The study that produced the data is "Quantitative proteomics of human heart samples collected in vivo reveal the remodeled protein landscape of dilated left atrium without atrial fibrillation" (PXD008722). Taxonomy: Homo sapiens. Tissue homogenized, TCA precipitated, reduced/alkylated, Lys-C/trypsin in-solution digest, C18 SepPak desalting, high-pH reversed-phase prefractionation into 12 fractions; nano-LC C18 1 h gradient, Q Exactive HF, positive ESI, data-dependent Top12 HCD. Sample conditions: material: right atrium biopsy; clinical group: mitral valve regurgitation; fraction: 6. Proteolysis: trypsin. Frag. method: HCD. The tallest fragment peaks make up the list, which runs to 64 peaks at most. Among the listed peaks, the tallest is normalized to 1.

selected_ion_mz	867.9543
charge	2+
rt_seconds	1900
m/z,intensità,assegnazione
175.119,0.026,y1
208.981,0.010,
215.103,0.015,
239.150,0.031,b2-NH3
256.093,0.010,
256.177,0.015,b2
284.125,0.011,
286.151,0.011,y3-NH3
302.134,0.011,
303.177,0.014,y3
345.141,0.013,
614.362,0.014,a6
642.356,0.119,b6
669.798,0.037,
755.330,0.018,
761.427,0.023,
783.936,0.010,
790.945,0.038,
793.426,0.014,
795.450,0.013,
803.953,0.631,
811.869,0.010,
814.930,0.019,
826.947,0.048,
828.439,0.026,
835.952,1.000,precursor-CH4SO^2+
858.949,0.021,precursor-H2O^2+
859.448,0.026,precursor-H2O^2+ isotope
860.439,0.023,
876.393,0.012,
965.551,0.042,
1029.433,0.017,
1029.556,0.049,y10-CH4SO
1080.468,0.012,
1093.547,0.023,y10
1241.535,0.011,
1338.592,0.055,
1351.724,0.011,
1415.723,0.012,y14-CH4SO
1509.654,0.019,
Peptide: VRISADAM(ox)M(ox)QALLGAR (strong)
Mods: oxidation on M8 and oxidation on M9; Elemental formula: C71H127N23O23S2; Calculated mass: 1733.8917 Da; Residues whose order the peaks leave open: V1-R2, I3-D6, A7-L13, G14-A15